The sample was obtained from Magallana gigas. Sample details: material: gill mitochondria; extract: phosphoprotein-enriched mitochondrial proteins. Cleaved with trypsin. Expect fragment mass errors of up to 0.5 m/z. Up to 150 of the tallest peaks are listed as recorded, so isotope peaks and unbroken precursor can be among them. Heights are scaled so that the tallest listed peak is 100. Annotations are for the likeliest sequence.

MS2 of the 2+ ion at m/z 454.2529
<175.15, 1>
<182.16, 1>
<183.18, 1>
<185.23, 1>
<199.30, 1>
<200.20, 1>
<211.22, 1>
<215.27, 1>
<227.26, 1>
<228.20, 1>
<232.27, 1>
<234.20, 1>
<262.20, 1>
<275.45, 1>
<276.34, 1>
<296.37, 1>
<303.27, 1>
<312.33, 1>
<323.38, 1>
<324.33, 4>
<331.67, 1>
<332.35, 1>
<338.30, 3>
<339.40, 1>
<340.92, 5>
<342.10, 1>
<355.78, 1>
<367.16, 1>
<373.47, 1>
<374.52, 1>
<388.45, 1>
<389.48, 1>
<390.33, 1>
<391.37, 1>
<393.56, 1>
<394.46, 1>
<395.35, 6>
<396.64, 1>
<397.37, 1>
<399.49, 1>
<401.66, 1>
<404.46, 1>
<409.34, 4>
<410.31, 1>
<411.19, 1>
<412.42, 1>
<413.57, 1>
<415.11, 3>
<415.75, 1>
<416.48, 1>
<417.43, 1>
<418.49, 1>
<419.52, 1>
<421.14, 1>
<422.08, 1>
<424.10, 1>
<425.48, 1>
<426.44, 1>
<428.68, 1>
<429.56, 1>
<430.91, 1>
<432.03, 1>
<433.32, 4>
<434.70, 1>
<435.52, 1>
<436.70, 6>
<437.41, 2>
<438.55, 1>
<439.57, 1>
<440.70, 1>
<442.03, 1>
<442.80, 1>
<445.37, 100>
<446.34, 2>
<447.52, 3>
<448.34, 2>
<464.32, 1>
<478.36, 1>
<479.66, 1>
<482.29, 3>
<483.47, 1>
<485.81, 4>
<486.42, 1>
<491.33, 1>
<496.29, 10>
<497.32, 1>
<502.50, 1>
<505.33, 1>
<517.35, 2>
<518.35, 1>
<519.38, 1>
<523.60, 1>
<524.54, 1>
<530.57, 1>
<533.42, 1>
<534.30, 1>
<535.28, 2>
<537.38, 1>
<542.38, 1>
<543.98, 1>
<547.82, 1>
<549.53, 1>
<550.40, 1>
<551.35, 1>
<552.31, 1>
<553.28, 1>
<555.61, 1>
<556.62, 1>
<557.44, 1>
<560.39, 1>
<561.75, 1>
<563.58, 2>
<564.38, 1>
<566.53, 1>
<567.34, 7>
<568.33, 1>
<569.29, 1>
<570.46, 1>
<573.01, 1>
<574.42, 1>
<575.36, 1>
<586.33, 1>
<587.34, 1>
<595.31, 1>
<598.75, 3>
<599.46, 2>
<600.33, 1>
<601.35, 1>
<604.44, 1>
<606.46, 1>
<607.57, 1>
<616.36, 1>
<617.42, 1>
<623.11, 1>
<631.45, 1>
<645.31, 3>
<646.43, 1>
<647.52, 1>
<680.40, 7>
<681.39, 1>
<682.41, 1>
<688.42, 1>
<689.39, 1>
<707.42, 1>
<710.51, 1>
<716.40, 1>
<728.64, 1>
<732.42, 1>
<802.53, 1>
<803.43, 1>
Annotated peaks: {"324.33": "b3-17", "338.30": "y2", "340.92": "y6^2", "395.35": "b4-17", "409.34": "y3", "410.31": "y3+i", "445.37": "precursor-18^2", "482.29": "b5-17", "483.47": "b5-17+i", "496.29": "y4", "497.32": "y4+i", "567.34": "y5", "568.33": "y5+i", "680.40": "y6", "681.39": "y6+i"}
First choice: QVIASAYR
Est. probability: 0.99
Not ruled out: n/a
Modifications: none; Elemental formula: C40H66N12O12; Bonds covered: 5 of 7; Species: Magallana gigas